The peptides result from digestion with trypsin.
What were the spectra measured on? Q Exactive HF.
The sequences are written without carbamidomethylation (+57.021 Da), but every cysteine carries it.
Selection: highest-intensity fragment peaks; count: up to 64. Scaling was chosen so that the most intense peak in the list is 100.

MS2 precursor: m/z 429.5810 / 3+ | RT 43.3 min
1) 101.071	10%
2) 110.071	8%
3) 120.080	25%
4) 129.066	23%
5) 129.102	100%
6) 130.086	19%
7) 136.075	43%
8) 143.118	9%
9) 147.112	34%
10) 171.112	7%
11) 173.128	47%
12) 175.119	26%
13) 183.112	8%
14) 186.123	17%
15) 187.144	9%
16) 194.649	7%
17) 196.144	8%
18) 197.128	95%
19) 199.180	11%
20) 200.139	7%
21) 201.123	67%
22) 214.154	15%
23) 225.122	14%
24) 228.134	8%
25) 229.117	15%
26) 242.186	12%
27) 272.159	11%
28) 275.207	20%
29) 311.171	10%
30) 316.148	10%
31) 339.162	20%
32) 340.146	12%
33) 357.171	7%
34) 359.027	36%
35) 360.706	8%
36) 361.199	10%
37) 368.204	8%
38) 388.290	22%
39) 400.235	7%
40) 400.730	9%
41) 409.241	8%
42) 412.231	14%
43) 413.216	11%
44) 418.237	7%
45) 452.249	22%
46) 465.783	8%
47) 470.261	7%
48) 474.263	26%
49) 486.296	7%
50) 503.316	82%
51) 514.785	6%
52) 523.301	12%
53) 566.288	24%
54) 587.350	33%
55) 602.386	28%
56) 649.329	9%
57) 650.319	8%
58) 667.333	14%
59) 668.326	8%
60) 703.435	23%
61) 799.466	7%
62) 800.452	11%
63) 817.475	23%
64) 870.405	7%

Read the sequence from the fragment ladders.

The precursor ion (m/z 429.5810, charge 3+) has a neutral mass of 1285.721 Da.

The y ladder begins at 19.018 (water plus a proton) and is read from the C-terminus:
y1 147.112: +128.094 = K
y2 275.207: +128.095 = K
y3 388.290: +113.083 = L/I
y4 503.316: +115.026 = D
y5 602.386: +99.070 = V
y6 703.435: +101.049 = T
y7 817.475: +114.040 = N
Intact peptide (MH+) less the final y ion: 469.25 = a gap of unknown composition

Partial sequence: <gap 469.25>NTVDLKK. L = Leu or Ile.

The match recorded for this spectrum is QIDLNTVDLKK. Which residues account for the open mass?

469.25 = QIDL (calculated 469.254)
Calculated mass 1285.724 Da; observed 1285.721 Da.

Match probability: 0.99
Peak identities:
147.112 → y1+ +K
275.207 → y2+ +K
388.290 → y3+ +L
194.649 → y3++
503.316 → y4+ +D
602.386 → y5+ +V
703.435 → y6+ +T
817.475 → y7+ +N
409.241 → y7++
465.783 → y8++ +L
523.301 → y9++ +D
470.261 → b4+
129.102 → y1-H2O+
130.086 → y1-NH3+
486.296 → y4-NH3+
799.466 → y7-H2O+
800.452 → y7-NH3+
400.235 → y7-H2O++
400.730 → y7-NH3++
514.785 → y9-NH3++
225.122 → b2-NH3+
339.162 → b3-H2O+
340.146 → b3-NH3+
452.249 → b4-H2O+
566.288 → b5-H2O+
667.333 → b6-H2O+
668.326 → b6-NH3+
101.071 → a1+
214.154 → a2+
316.148 → TVD internal